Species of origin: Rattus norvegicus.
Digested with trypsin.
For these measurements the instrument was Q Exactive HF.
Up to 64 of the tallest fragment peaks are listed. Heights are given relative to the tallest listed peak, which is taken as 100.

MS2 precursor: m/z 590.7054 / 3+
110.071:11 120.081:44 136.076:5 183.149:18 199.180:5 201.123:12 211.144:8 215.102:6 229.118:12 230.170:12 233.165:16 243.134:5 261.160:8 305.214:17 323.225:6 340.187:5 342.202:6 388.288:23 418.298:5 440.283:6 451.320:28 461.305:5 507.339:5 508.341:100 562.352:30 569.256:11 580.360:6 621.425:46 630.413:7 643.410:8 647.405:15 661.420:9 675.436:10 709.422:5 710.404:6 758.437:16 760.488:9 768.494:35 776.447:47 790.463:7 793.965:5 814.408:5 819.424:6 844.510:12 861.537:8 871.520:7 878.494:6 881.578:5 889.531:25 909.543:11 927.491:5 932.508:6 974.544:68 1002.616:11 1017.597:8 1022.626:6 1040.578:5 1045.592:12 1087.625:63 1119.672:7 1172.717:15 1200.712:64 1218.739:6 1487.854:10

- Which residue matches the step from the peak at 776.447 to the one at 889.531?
  The interval measures 113.084 and matches leucine or isoleucine (L/I), residue mass 113.084.

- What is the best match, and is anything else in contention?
  - EK(tmtpro)VDLLFLGK(tmtpro) (prob. 0.99)

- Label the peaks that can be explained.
  508.34 (y(2)+), 776.45 (b(4)+), 621.43 (y(3)+), 120.08 (imm. F), 768.49 (y(4)+), 562.35 (b(2)+), 451.32 (y(1)+), 889.53 (b(5)+), 305.21 (whole tag), 758.44 (b(4)-H2O+), 233.17 (internal LF-CO), 647.41 (internal K(tmtpro)VD), 201.12 (internal DL-CO), 229.12 (internal DL), 1002.62 (b(6)+), 661.42 (b(3)+), 760.49 (internal K(tmtpro)VDL), 861.54 (a(5)+), 261.16 (internal LF), 643.41 (b(3)-H2O+), 871.52 (b(5)-H2O+), 215.10 (internal VD), 342.20 (internal DLL), 881.58 (y(5)+)

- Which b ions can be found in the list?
  b2, b3, b4, b5 and b6.

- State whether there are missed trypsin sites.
  Missed cleavage count: 1; located after K2.

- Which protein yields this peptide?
  Electron transfer flavoprotein subunit beta (Etfb, Q68FU3), residues 115 to 124.